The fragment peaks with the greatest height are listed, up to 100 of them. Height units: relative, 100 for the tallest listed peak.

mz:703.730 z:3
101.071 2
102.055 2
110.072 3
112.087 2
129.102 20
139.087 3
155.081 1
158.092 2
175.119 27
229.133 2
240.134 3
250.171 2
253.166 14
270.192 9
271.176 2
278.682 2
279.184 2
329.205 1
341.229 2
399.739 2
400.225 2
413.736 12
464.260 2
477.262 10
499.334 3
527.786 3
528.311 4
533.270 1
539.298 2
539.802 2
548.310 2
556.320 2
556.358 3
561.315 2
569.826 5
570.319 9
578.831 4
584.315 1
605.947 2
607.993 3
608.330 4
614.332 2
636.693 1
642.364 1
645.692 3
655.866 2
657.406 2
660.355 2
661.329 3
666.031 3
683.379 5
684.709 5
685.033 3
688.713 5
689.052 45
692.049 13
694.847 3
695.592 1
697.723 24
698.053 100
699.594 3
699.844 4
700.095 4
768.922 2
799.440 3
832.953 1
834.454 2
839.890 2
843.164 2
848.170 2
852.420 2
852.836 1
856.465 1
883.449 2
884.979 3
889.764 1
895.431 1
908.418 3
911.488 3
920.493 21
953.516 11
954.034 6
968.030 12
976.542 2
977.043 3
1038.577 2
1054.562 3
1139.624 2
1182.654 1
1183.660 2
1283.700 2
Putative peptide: LRATGGNRTKTPGPGAQSALR (0.99)
Modified residues: none
Calculated monoisotopic mass: 2108.1563 Da
Share of listed intensity explained: 61%
Backbone bonds with an ion: 13 of 20
Protein: Small ribosomal subunit protein uS11 (RPS14, P62263)
Measured neutral mass: 2108.168 Da
Residues the ladder does not order: N7-R8, P14-A19
Fragment matches: immonium Q = 101.071 | immonium R-NH3 = 112.087 | internal-PG = 155.081 | y1-NH3 = 158.092 | y1 = 175.119 | b2-NH3 = 253.166 | b2 = 270.192 | y2-NH3 = 271.176 | b3 = 341.229 | y8++ = 400.225 | b8++ = 413.736 | b9++ = 464.260 | y10++ = 477.262 | y11++ = 527.786 | b10++ = 528.311 | b6-NH3 = 539.298 | b6 = 556.320 | b11-H2O++ = 569.826 | b11-NH3++ = 570.319 | b11++ = 578.831 | b13++ = 655.866 | y20+++ = 666.031 | p-H2O+++ = 697.723 | p-NH3+++ = 698.053 | y15-NH3++ = 768.922 | y8 = 799.440 | y17++ = 834.454 | y9 = 856.465 | y18++ = 884.979 | b19++ = 911.488 | y19++ = 920.493 | y10 = 953.516 | b20++ = 968.030 | b10-NH3 = 1038.577 | y11 = 1054.562 | b11-NH3 = 1139.624 | y12 = 1182.654 | y12 iso1 = 1183.660 | y13 = 1283.700

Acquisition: The biological source of the sample is Homo sapiens. Sample conditions: strain: K562; material: cytoplasmic fraction; extract: total protein; method: nanoLC-MS/MS Q Exactive Plus, data-dependent; fraction: unfractionated. Proteolytic enzyme: trypsin. Fragmentation was carried out by HCD.